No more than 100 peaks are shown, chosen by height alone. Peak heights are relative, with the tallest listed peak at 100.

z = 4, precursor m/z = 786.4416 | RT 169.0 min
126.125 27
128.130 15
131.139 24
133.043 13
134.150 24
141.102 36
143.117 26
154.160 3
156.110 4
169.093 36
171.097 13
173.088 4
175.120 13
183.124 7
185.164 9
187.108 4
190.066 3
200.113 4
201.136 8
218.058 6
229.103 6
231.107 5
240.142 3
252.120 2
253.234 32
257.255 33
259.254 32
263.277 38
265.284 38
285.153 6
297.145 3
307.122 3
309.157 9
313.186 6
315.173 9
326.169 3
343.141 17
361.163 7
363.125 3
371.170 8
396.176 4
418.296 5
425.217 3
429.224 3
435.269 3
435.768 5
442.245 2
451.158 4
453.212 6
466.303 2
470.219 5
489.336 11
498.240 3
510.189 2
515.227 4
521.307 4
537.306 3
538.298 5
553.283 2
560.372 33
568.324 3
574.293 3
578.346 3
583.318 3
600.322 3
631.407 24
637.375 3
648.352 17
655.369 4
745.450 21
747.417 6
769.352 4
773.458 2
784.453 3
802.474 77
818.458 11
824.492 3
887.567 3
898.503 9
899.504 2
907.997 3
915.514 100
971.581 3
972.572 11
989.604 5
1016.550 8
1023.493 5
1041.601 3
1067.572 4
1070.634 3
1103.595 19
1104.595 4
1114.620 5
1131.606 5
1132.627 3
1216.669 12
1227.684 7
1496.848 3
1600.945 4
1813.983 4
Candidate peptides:
- [+304.2071]-IAAANGIGC[+57.0215]LVIGQNGILSTPAVSC[+57.0215]IIR [99%]
Monoisotopic mass: 3141.7327 Da | Matched intensity: 49% | Cleavages seen: 18 of 27
What each peak is: 175.120 -> y1, 648.352 -> y5, 747.417 -> y6, 818.458 -> y7, 915.514 -> y8, 1016.550 -> y9, 1103.595 -> y10, 1216.669 -> y11, 1114.620 -> y21^2, 418.296 -> b1, 489.336 -> b2, 560.372 -> b3, 631.407 -> b4, 745.450 -> b5, 802.474 -> b6, 972.572 -> b8, 1132.627 -> b9, 1813.983 -> b16, 600.322 -> y11-17^2, 784.453 -> b6-18, 1227.684 -> b10-18, 1496.848 -> b13-18, 187.108 -> int VS, 190.066 -> int GC[+57.0215]-28, 218.058 -> int GC[+57.0215], 285.153 -> int NGI, 515.227 -> int PAVSC[+57.0215], 133.043 -> imm C(cam), 126.125 -> reporter, 128.130 -> reporter, 131.139 -> reporter, 134.150 -> reporter, 1104.595 -> y10 isotope

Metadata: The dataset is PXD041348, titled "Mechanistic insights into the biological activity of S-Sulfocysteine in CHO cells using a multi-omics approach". The origin of the sample is Cricetulus griseus. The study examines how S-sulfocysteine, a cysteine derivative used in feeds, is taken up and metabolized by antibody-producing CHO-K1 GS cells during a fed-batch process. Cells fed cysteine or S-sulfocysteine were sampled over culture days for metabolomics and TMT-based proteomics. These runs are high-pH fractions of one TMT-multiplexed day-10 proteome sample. Experimental condition: run type: fraction series; strain: CHO-K1 GS; material: cells; extract: tryptic peptides, high pH reversed-phase fraction; fraction: fraction 1. Digestion was done with trypsin. Acquisition instrument: timsTOF Pro.